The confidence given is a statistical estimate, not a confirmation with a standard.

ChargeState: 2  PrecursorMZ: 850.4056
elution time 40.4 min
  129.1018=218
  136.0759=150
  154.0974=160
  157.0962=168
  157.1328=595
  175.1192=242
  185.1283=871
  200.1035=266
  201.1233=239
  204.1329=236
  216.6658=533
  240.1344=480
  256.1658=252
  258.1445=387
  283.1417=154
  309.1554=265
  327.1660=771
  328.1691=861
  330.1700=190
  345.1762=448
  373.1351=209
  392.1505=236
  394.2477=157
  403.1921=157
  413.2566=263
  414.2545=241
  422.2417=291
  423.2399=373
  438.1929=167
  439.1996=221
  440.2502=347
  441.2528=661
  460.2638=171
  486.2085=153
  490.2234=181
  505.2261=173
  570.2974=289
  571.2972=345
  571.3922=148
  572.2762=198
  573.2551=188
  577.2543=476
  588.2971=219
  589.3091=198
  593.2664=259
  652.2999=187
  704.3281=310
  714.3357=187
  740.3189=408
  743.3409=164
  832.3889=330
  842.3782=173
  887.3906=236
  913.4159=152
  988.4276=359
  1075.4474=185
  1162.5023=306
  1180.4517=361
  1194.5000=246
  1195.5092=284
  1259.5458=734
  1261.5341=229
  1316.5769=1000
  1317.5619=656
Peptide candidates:
1. ALAQGPSSTFYSGGGDGK: 0.90
Molecular formula: C73H110N20O27
Calculated monoisotopic mass: 1698.7849 Da
Mass error: +6.9 ppm
Matched intensity: 36%
Backbone bonds with an ion: 11 of 17
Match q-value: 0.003
Source protein: Uncharacterized protein (CAUS1442_LOCUS2992, A0A7R9WQC1)
Protein positions: 234-251
Species: Craspedostauros australis
Neutral mass: 1698.797 Da
Residues whose order the peaks leave open: A1-L2, G13-D16, G17-K18
Peak annotations: {"129.10": "y1-H2O", "136.08": "immonium Y", "157.13": "a2", "185.13": "b2", "204.13": "y2", "256.17": "b3", "283.14": "int. QGP", "423.24": "b5-H2O", "441.25": "b5", "486.21": "y10-NH3++", "490.22": "y6", "577.25": "y7", "740.32": "y8", "887.39": "y9", "988.43": "y10", "1162.50": "y12", "1259.55": "y13", "1316.58": "y14"}

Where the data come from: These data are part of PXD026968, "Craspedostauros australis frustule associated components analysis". Taxonomy: Craspedostauros australis. Conditions of this sample: material: frustule (cell wall) extract. Peptides were produced with trypsin as the protease. The mass spectrometer was Q Exactive HF.